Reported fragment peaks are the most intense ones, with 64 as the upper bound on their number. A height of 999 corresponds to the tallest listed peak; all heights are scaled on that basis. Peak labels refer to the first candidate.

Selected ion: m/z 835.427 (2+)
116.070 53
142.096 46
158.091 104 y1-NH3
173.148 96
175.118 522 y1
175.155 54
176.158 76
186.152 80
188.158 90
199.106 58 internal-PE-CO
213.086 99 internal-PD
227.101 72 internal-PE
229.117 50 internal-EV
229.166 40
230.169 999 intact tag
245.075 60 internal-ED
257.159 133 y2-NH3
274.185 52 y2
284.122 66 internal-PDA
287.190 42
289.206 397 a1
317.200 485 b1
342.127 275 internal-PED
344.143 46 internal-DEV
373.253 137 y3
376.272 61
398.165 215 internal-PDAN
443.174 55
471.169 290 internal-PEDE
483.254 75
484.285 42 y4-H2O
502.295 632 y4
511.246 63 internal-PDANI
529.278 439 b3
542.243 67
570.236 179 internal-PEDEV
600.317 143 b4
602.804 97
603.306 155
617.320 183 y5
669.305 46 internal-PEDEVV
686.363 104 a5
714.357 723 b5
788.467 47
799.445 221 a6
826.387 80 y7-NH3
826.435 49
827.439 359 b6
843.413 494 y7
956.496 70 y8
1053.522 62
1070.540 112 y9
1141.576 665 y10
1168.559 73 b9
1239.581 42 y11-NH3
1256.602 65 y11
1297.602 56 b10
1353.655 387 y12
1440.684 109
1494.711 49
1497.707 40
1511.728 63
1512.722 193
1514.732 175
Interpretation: [TMT6plex]-SPDANIPEDEVVR, 99%
PTMs: a TMT 6/10/11-plex tag on the N-terminus
Formula: C68[13C]4H117N18[15N]O26
Matched intensity: 83%
Cleavages seen: 11 of 12
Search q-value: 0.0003
Order not fixed by the main ion series: P7-E8

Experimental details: Enzyme: trypsin. Precursor fragmentation: HCD.